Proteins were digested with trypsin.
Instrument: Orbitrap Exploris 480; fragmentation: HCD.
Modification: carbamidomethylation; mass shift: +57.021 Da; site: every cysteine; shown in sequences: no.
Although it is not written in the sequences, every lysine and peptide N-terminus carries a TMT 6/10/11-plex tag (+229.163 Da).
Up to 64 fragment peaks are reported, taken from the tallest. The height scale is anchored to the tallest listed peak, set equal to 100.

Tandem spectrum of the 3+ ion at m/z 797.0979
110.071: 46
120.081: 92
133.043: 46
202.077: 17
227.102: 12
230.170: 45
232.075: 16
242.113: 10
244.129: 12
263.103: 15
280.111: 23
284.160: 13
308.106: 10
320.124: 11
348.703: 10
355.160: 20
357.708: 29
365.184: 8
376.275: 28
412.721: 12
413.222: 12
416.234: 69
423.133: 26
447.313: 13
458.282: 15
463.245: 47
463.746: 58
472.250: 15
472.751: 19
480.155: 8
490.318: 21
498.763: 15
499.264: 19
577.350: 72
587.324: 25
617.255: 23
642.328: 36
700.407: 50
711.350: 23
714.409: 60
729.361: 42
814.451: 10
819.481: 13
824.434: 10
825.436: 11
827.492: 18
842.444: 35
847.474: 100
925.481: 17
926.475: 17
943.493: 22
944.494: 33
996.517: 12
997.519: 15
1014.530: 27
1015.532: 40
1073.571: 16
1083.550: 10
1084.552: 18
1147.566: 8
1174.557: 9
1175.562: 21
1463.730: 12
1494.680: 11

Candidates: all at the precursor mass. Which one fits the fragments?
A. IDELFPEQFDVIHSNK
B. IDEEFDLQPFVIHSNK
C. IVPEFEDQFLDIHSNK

A, peptide IDELFPEQFDVIHSNK.

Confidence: confident
Fragment annotation:
  847.47 b5
  120.08 imm(F)
  577.35 y3
  714.41 y4
  700.41 b4
  110.07 imm(H)
  230.17 whole tag
  357.71 y4++
  376.28 y1
  587.32 b3
  617.26 int. PEQFD
  490.32 y2
  355.16 int. PEQ
  827.49 y5
  1073.57 b7
  458.28 b2
  819.48 a5
  1463.73 b10
  348.70 y4-H2O++